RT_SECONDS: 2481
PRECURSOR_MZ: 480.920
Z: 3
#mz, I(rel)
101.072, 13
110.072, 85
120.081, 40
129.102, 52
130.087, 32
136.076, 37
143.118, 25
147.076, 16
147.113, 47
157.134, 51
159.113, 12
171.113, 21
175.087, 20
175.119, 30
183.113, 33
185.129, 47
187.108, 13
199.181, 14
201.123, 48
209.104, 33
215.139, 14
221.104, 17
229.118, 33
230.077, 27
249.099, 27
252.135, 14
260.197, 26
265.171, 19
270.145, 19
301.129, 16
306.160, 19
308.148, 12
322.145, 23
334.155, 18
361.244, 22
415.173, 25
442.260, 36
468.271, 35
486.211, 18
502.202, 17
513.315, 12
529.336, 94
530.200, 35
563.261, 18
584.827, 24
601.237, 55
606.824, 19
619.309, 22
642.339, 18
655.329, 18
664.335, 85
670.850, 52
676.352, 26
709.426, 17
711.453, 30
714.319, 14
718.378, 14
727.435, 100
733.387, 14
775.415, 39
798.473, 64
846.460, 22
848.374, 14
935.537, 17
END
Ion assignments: imm H at 110.072, y1-H2O at 129.102, y1-NH3 at 130.087, imm Y at 136.076, y1 at 147.113, a2 at 201.123, internal HA at 209.104, internal TL at 215.139, b2 at 229.118, internal DN at 230.077, internal APT-H2O at 252.135, y2 at 260.197, y5++ at 265.171, internal APT at 270.145, internal YH at 301.129, b5++ at 322.145, y3 at 361.244, internal NYH at 415.173, y9++ at 468.271, internal NYHA at 486.211, y5 at 529.336, internal DNYH at 530.200, y11++ at 606.824, y12-H2O++ at 655.329, y12++ at 664.335, y7-H2O at 709.426, b6 at 714.319, y7 at 727.435, y8 at 798.473, y9 at 935.537
ID: LDNYHAPTPATLK, probability 99%
Mods: none
Theoretical neutral mass: 1439.7409 Da
Matched intensity: 56%
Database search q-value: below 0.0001
Precursor neutral mass: 1439.738 Da
Order not shown by the fragments: N3-Y4, P7-T8, P9-A10

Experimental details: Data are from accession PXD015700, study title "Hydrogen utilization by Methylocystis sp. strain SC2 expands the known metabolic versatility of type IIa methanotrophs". Sample organism: Methylocystis hydrogenophila. Recorded for this sample: strain: SC2; material: cells. Peptides were produced with trypsin as the protease. The mass spectrometer was Q Exactive.